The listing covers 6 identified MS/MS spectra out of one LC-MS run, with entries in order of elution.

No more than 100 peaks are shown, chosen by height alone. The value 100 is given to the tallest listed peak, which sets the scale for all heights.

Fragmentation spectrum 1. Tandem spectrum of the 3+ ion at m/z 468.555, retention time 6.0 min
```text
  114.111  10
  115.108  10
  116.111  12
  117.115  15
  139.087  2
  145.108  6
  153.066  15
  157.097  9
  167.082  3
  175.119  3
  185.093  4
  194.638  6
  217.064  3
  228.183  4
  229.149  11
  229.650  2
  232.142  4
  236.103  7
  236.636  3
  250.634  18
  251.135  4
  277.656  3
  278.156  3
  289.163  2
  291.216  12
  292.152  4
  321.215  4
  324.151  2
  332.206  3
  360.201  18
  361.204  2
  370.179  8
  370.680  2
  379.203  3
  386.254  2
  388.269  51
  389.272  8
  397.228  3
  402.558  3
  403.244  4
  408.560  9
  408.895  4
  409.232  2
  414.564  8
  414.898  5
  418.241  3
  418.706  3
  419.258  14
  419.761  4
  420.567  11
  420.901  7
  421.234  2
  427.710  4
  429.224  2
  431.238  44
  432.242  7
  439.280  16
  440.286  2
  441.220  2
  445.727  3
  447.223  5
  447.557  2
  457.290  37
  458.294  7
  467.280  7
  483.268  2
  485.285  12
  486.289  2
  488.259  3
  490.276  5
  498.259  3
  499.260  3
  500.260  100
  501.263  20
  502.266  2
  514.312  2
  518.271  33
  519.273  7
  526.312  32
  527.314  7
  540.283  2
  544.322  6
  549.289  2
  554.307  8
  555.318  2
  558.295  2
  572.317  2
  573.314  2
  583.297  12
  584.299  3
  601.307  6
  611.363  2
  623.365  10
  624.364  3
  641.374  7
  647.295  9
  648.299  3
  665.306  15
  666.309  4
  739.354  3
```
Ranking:
  (itraq4)-SGAASM(ox)PSS(ph)PK(itraq4) (0.98)
Source protein: Pleckstrin homology-like domain family B member 2 (PHLDB2, Q86SQ0)
Precursor neutral mass: 1402.643 Da
Order not fixed by the main ion series: P7-S9
Assignments: [(114.111, "tag reporter"), (115.108, "tag reporter"), (116.111, "tag reporter"), (117.115, "tag reporter"), (145.108, "cleaved tag"), (157.097, "internal PS-CO"), (167.082, "internal PS-H2O"), (185.093, "internal PS"), (194.638, "y2++"), (229.149, "y3-H3PO4++"), (229.650, "y3-H3PO4++ 13C"), (232.142, "b1"), (289.163, "b2"), (291.216, "y1"), (332.206, "a3"), (360.201, "b3"), (361.204, "b3 13C"), (370.179, "y5++"), (370.680, "y5++ 13C"), (388.269, "y2"), (389.272, "y2 13C"), (403.244, "a4"), (431.238, "b4"), (432.242, "b4 13C"), (447.223, "precursor-CH4SO+++"), (447.557, "precursor-CH4SO+++ 13C"), (457.290, "y3-H3PO4"), (458.294, "y3-H3PO4 13C"), (490.276, "a5"), (500.260, "b5-H2O"), (501.263, "b5-H2O 13C"), (502.266, "b5-H2O 13C2"), (518.271, "b5"), (519.273, "b5 13C"), (544.322, "y4-H3PO4"), (601.307, "b6-CH4SO"), (641.374, "y5-H3PO4"), (647.295, "b6-H2O"), (648.299, "b6-H2O 13C"), (665.306, "b6"), (666.309, "b6 13C"), (739.354, "y5")]

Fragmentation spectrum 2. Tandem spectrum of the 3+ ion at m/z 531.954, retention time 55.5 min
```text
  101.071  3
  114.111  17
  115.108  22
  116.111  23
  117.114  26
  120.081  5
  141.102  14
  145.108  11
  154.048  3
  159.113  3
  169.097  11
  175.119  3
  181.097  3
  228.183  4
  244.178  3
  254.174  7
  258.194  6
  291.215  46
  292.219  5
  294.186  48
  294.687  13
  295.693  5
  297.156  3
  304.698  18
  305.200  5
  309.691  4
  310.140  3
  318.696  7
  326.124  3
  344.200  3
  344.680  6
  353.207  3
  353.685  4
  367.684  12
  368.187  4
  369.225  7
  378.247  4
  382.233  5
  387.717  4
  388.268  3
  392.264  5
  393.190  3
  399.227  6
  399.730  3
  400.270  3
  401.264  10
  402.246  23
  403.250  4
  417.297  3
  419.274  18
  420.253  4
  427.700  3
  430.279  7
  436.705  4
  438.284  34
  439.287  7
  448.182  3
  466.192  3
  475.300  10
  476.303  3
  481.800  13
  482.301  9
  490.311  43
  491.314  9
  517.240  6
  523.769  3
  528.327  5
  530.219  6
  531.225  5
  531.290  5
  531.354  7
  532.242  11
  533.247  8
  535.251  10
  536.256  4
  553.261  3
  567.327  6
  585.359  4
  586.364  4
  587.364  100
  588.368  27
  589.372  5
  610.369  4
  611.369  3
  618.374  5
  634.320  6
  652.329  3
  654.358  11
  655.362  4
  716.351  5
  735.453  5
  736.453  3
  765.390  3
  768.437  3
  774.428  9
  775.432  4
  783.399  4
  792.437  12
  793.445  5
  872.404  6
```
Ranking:
  (itraq4)-LPT(ph)PTSSVPAQK(itraq4) (0.99)
Source protein: WW domain-containing adapter protein with coiled-coil (WAC, Q9BTA9)
Precursor neutral mass: 1592.840 Da
Order not fixed by the main ion series: P2-V8
Assignments: [(101.071, "immonium Q"), (114.111, "tag reporter"), (115.108, "tag reporter"), (116.111, "tag reporter"), (117.114, "tag reporter"), (141.102, "internal PA-CO"), (145.108, "cleaved tag"), (169.097, "internal PA"), (258.194, "b1"), (291.215, "y1"), (292.219, "y1 13C"), (294.186, "y4++"), (294.687, "y4++ 13C"), (297.156, "internal PAQ"), (401.264, "y2-H2O"), (402.246, "y2-NH3"), (403.250, "y2-NH3 13C"), (419.274, "y2"), (438.284, "b3-H3PO4"), (439.287, "b3-H3PO4 13C"), (490.311, "y3"), (491.314, "y3 13C"), (587.364, "y4"), (588.368, "y4 13C"), (589.372, "y4 13C2"), (716.351, "b5-H2O")]

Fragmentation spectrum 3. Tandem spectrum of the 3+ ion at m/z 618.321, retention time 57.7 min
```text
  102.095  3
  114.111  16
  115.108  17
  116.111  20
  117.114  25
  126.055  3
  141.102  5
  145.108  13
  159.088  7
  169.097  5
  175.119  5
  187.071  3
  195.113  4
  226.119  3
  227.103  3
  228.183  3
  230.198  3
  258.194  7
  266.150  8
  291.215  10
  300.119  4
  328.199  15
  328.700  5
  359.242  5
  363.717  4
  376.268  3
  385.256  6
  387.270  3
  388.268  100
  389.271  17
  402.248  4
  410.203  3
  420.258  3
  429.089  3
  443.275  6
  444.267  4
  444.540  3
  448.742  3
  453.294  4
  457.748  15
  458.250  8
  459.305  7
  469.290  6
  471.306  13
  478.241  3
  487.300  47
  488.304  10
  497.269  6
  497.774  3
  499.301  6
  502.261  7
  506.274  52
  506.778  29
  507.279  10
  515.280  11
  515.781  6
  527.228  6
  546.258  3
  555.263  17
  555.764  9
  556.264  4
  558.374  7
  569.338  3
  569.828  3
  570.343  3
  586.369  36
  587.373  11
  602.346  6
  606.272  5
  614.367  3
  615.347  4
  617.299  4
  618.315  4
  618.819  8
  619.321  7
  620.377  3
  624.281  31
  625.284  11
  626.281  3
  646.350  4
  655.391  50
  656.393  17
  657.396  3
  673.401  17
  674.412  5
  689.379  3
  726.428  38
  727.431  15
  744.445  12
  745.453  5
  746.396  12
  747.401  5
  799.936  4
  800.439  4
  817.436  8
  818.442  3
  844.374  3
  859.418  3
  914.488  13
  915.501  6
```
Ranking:
  (itraq4)-ITQVSAPPAGSMT(ph)PK(itraq4) (0.98)
Source protein: PTB domain-containing engulfment adapter protein 1 (GULP1, Q9UBP9)
Precursor neutral mass: 1851.941 Da
Order not fixed by the main ion series: P7-A9, G10-T13
Assignments: [(114.111, "tag reporter"), (115.108, "tag reporter"), (116.111, "tag reporter"), (117.114, "tag reporter"), (141.102, "internal AP-CO"), (145.108, "cleaved tag"), (169.097, "internal AP"), (195.113, "internal PP"), (226.119, "internal PAG"), (230.198, "a1"), (258.194, "b1"), (266.150, "internal APP"), (291.215, "y1"), (359.242, "b2"), (388.268, "y2"), (389.271, "y2 13C"), (410.203, "internal PPAGS"), (457.748, "y8-H3PO4++"), (458.250, "y8-H3PO4++ 13C"), (459.305, "a3"), (469.290, "b3-H2O"), (471.306, "y3-H3PO4"), (487.300, "b3"), (488.304, "b3 13C"), (506.274, "y9-H3PO4++"), (506.778, "y9-H3PO4++ 13C"), (507.279, "y9-H3PO4++ 13C2"), (546.258, "y9-H2O++"), (555.263, "y9++"), (555.764, "y9++ 13C"), (556.264, "y9++ 13C2"), (558.374, "a4"), (569.338, "b4-NH3"), (586.369, "b4"), (587.373, "b4 13C"), (602.346, "y4-H3PO4"), (655.391, "b5-H2O"), (656.393, "b5-H2O 13C"), (657.396, "b5-H2O 13C2"), (673.401, "b5"), (689.379, "y5-H3PO4"), (726.428, "b6-H2O"), (727.431, "b6-H2O 13C"), (744.445, "b6"), (745.453, "b6 13C"), (746.396, "y6-H3PO4"), (747.401, "y6-H3PO4 13C"), (817.436, "y7-H3PO4"), (818.442, "y7-H3PO4 13C"), (844.374, "y6"), (914.488, "y8-H3PO4")]

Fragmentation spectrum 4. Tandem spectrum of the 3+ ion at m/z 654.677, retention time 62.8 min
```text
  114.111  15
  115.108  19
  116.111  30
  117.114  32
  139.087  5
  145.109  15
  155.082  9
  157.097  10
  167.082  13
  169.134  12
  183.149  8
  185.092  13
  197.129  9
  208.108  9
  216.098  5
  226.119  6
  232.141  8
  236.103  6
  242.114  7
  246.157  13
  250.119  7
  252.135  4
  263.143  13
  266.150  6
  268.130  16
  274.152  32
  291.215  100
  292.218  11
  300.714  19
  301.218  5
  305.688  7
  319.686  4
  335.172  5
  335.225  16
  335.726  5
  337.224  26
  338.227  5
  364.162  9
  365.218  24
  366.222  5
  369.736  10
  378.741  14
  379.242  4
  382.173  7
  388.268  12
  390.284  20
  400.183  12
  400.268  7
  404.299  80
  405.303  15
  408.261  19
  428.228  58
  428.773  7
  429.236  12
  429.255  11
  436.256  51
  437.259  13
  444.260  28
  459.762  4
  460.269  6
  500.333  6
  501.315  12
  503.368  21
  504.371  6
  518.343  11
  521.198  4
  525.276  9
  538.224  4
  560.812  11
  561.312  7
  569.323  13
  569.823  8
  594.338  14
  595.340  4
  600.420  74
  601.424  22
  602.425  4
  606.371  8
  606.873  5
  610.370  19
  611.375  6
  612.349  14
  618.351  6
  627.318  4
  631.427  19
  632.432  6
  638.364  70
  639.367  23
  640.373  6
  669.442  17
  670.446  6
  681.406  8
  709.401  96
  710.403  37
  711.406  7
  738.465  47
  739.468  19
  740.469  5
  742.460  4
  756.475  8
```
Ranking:
  (itraq4)-EPGPIAPSTNSS(ph)PVLK(itraq4) (0.98)
Source protein: Separin (ESPL1, Q14674)
Precursor neutral mass: 1961.009 Da
Order not fixed by the main ion series: P2-G3, P7-S12
Assignments: [(114.111, "tag reporter"), (115.108, "tag reporter"), (116.111, "tag reporter"), (117.114, "tag reporter"), (145.109, "cleaved tag"), (155.082, "internal PG"), (157.097, "internal PS-CO"), (167.082, "internal PS-H2O"), (169.134, "internal PV-CO"), (185.092, "internal PS"), (197.129, "internal PV"), (216.098, "internal TN"), (246.157, "a1"), (252.135, "internal PGP"), (274.152, "b1"), (291.215, "y1"), (292.218, "y1 13C"), (300.714, "y4++"), (301.218, "y4++ 13C"), (335.225, "y5-H3PO4++"), (335.726, "y5-H3PO4++ 13C"), (365.218, "internal PGPI"), (366.222, "internal PGPI 13C"), (378.741, "y6-H3PO4++"), (379.242, "y6-H3PO4++ 13C"), (400.183, "internal PSTN"), (404.299, "y2"), (405.303, "y2 13C"), (428.228, "b3"), (429.236, "b3 13C"), (436.256, "internal PGPIA"), (437.259, "internal PGPIA 13C"), (503.368, "y3"), (504.371, "y3 13C"), (525.276, "b4"), (600.420, "y4"), (601.424, "y4 13C"), (602.425, "y4 13C2"), (610.370, "a5"), (611.375, "a5 13C"), (627.318, "y10++"), (638.364, "b5"), (639.367, "b5 13C"), (640.373, "b5 13C2"), (669.442, "y5-H3PO4"), (670.446, "y5-H3PO4 13C"), (681.406, "a6"), (709.401, "b6"), (710.403, "b6 13C"), (711.406, "b6 13C2"), (756.475, "y6-H3PO4")]

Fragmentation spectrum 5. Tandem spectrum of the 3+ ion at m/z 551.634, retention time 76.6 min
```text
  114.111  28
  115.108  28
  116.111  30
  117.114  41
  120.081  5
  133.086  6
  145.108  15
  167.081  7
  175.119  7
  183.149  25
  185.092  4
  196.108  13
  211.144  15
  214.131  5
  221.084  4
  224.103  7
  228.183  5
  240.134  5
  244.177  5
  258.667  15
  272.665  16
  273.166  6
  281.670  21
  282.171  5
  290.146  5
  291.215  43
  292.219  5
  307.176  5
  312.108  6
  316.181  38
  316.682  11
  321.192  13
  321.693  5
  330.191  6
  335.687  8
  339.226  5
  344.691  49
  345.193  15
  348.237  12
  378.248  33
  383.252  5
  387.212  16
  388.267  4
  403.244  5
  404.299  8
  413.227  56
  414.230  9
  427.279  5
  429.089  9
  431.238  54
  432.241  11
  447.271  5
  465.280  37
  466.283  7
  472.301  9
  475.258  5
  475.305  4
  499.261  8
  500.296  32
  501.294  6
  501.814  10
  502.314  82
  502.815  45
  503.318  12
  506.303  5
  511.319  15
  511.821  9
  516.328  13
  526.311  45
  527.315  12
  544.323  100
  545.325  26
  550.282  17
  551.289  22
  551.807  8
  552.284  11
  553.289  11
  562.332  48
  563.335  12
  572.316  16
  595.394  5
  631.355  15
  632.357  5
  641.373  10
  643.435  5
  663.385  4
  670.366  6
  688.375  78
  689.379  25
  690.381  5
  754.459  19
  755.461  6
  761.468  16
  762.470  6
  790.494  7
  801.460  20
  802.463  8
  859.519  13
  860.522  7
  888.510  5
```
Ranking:
  (itraq4)-ANTIPIIGS(ph)PSSK(itraq4) (0.99)
Source protein: Protein FAM13A (FAM13A, O94988)
Precursor neutral mass: 1651.880 Da
Order not fixed by the main ion series: A1-N2, I7-S9
Assignments: [(114.111, "tag reporter"), (115.108, "tag reporter"), (116.111, "tag reporter"), (117.114, "tag reporter"), (145.108, "cleaved tag"), (167.081, "internal PS-H2O"), (183.149, "internal IP-CO"), (185.092, "internal PS"), (211.144, "internal IP"), (272.665, "y4-H2O++"), (273.166, "y4-H2O++ 13C"), (281.670, "y4++"), (282.171, "y4++ 13C"), (291.215, "y1"), (292.219, "y1 13C"), (316.181, "y5-H3PO4++"), (316.682, "y5-H3PO4++ 13C"), (330.191, "b2"), (344.691, "y6-H3PO4++"), (345.193, "y6-H3PO4++ 13C"), (378.248, "y2"), (403.244, "a3"), (413.227, "b3-H2O"), (414.230, "b3-H2O 13C"), (431.238, "b3"), (432.241, "b3 13C"), (447.271, "y3-H2O"), (465.280, "y3"), (466.283, "y3 13C"), (506.303, "y9-H3PO4++"), (516.328, "a4"), (526.311, "b4-H2O"), (527.315, "b4-H2O 13C"), (544.323, "b4"), (545.325, "b4 13C"), (562.332, "y4"), (563.335, "y4 13C"), (631.355, "y5-H3PO4"), (632.357, "y5-H3PO4 13C"), (641.373, "b5"), (688.375, "y6-H3PO4"), (689.379, "y6-H3PO4 13C"), (690.381, "y6-H3PO4 13C2"), (754.459, "b6"), (755.461, "b6 13C"), (801.460, "y7-H3PO4"), (802.463, "y7-H3PO4 13C")]

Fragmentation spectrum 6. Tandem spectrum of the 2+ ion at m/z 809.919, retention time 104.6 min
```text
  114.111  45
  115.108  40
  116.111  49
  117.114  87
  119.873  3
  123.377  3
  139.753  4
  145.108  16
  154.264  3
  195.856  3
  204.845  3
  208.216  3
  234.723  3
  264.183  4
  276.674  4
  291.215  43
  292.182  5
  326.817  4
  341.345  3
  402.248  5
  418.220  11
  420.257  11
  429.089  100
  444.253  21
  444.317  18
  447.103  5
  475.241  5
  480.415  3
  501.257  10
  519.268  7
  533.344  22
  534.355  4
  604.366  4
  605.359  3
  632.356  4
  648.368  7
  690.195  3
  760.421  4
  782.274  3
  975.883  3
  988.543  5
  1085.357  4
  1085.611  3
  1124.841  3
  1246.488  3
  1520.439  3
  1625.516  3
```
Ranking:
  (itraq4)-FGS(ph)TLQLDLEK(itraq4) (0.85)
  (itraq4)-FGST(ph)LQLDLEK(itraq4) (0.10)
The site of the modification is ambiguous.
Source protein: R3H and coiled-coil domain-containing protein 1 (R3HCC1, Q9Y3T6)
Precursor neutral mass: 1617.823 Da
Order not fixed by the main ion series: G2-L7
Assignments (best match): [(114.111, "tag reporter"), (115.108, "tag reporter"), (116.111, "tag reporter"), (117.114, "tag reporter"), (145.108, "cleaved tag"), (264.183, "a1"), (291.215, "y1"), (292.182, "b1"), (402.248, "y2-H2O"), (418.220, "b3-H3PO4"), (420.257, "y2"), (519.268, "b4-H3PO4"), (533.344, "y3"), (632.356, "b5-H3PO4"), (648.368, "y4"), (760.421, "b6-H3PO4")]

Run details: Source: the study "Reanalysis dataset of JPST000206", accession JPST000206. Derived from Homo sapiens. Sample details: strain: HCT116; material: cells; extract: IMAC phosphopeptide enrichment; itraq mix: metastatic clone (116, 117) and non-metastatic parent clone (114, 115). The enzyme used for digestion was trypsin. Note that the instrument was LTQ Orbitrap Velos.